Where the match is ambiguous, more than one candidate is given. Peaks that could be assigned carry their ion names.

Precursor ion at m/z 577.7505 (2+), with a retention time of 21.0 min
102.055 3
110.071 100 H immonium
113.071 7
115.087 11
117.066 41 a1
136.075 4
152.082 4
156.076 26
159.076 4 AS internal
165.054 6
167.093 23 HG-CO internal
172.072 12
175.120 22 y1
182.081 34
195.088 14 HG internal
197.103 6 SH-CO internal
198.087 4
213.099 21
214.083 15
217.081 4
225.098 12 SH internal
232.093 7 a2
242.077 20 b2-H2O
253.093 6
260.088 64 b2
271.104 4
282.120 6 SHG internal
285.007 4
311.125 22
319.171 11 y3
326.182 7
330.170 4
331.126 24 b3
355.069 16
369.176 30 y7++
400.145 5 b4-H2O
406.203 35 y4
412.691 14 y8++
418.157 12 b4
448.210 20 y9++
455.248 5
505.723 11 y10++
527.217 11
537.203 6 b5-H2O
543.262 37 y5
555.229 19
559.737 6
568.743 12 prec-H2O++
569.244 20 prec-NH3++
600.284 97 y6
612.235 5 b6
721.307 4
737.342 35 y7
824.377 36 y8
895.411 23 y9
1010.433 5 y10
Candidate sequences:
1. (cam)-SDASHGHSGSR (fairly confident)
Calculated mass: 1153.4861 Da | Backbone bonds with an ion: 9 of 10 | Source protein: Filaggrin (FLG, P20930) | Position in protein: 2501-2511 | Order not shown by the fragments: G9-S10

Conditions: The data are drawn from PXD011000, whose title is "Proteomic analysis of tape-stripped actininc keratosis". Organism(s): Homo sapiens. Experimental condition: material: skin stratum corneum (tape strip); clinical group: normal skin. Proteins were subjected to digestion with trypsin. Fragment spectra were generated by HCD and measured on Q Exactive.